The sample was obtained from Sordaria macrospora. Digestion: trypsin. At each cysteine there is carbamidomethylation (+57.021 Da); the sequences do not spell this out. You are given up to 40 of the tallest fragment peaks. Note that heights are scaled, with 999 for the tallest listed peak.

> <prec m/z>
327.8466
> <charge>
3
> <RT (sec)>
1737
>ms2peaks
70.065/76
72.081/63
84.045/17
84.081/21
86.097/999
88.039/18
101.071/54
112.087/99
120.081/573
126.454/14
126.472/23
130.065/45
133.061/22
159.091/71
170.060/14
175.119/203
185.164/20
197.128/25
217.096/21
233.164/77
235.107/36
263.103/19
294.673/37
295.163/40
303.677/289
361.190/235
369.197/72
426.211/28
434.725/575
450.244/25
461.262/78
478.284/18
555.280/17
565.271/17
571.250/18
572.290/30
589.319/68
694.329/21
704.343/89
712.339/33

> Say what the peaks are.
y1 +R at 175.119, y3 +FR at 478.284, y4(2+) +Q at 303.677, y5(2+) +D at 361.190, y6(2+) +F at 434.725, y3-NH3 at 461.262, y4-NH3 at 589.319, y4-NH3(2+) at 295.163, y5-NH3 at 704.343, y6-NH3(2+) at 426.211, a2 at 233.164, int FD-CO at 235.107, int FD at 263.103, immonium Q-NH3 at 84.045, immonium L/I at 86.097, immonium D at 88.039, immonium Q at 101.071, immonium R-NH3 at 112.087, immonium F at 120.081

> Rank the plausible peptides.
LFDQFRR (secure)

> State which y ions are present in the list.
y1, y3, y4, y5 and y6.

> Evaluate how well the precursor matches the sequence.
Theoretical m/z 327.8470; mass error -1.2 ppm.

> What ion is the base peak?
m/z 86.097 is due to immonium L/I, that is, the immonium ion of leucine or isoleucine.

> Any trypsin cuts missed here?
Yes; the enzyme missed 1, after R6.